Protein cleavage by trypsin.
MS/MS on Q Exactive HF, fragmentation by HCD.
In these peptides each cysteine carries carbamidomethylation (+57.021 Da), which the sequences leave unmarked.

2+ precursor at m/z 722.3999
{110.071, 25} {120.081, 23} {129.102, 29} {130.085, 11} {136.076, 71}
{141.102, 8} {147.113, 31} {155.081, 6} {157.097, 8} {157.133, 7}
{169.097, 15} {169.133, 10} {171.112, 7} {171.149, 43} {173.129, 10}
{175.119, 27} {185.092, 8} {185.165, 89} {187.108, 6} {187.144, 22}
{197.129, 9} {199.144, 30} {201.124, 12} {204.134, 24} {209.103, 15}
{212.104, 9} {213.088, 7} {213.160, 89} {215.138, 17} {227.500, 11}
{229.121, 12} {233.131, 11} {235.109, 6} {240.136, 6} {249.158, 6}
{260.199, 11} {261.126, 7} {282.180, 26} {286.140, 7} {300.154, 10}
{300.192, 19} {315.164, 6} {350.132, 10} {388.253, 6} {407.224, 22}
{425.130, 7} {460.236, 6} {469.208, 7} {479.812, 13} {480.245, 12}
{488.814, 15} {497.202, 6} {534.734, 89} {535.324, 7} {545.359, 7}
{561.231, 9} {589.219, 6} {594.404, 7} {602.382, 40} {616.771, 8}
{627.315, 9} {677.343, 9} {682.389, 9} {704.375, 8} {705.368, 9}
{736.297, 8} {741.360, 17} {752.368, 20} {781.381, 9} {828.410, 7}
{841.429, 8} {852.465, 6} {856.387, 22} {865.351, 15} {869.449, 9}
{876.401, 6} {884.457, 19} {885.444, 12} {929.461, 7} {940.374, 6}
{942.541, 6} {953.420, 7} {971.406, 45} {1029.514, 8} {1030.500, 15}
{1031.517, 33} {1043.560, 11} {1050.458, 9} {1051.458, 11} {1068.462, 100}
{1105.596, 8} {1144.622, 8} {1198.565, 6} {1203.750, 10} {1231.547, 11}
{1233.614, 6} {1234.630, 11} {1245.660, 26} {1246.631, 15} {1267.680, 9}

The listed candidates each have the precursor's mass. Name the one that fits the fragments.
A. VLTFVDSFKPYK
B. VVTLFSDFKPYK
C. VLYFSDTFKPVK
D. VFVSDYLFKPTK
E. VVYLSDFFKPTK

Choice B, VVTLFSDFKPYK. Ion matches (b and y): 6 for A, 10 for B, 2 for C, 1 for D and 4 for E.

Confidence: 99%
Identified fragments:
147.113: y1
407.224: y3
535.324: y4
682.389: y5
884.457: y7
1031.517: y8
1144.622: y9
1245.660: y10
199.144: b2
300.192: b3
129.102: y1-H2O
130.085: y1-NH3
282.180: b3-H2O
171.149: a2
350.132: int FSD
497.202: int FSDF
120.081: Imm-F
136.076: Imm-Y